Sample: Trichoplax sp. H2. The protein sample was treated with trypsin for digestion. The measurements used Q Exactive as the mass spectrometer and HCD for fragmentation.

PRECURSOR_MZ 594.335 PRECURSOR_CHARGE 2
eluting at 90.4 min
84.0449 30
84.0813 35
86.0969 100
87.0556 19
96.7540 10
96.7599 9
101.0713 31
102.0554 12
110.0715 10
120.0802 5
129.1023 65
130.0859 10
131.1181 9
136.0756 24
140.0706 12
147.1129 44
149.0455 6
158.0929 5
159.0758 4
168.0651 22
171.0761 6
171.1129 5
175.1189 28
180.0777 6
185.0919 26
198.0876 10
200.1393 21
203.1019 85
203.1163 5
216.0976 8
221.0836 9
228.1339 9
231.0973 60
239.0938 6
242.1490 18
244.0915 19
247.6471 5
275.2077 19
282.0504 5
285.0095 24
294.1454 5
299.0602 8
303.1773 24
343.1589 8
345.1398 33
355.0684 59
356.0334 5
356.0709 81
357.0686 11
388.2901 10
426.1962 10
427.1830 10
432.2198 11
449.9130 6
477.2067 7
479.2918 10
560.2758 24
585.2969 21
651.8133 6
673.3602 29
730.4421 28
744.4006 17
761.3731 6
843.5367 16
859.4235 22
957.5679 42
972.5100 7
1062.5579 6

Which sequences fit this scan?
TENLDQVLKK
Conf.: secure

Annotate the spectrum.
86.10  imm. L/I
203.10  a2
129.10  y1-H2O
231.10  b2
147.11  y1
957.57  y8
84.08  imm. K-NH3
345.14  b3
101.07  imm. Q
84.04  imm. E-H2O
730.44  y6
87.06  imm. N
275.21  y2
843.54  y7
102.06  imm. E
130.09  y1-NH3
388.29  y3
479.29  y8 2+
343.16  internal-NLD

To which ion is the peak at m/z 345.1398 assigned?
At m/z 345.1398: b3, corresponding to the first 3 residues (TEN), charge 1+.

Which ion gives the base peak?
The ion imm. L/I gives the peak at m/z 86.0969; it corresponds to the immonium ion of leucine or isoleucine.